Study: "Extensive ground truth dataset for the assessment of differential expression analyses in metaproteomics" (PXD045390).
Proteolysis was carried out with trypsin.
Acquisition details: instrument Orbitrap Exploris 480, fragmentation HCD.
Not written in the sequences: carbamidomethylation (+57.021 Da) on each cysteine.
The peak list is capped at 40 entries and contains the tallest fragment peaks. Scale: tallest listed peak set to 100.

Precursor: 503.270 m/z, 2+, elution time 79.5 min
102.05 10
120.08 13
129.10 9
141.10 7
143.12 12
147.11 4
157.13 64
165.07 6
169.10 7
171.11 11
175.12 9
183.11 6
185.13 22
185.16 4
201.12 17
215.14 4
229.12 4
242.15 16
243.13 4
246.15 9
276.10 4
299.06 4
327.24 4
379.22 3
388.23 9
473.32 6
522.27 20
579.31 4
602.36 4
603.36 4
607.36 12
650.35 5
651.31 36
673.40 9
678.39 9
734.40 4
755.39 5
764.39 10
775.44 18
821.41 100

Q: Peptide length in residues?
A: A total of 9 residues.

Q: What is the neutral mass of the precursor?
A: Computed: 1004.525 Da. Method: (m/z − 1.00728) × 2.

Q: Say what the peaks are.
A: y1 +R (175.12), y2 +A (246.15), y4 +FE (522.27), y5 +E (651.31), y6 +L (764.39), y7 +G (821.41), b2 +AL (185.13), b3 +G (242.15), a2 (157.13), internal LG-28 (143.12), internal LG (171.11), internal LE-28 (215.14), internal LE (243.13), imm(E) (102.05), imm(F) (120.08)

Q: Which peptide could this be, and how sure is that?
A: {"ALGLEFEAR": "99%"}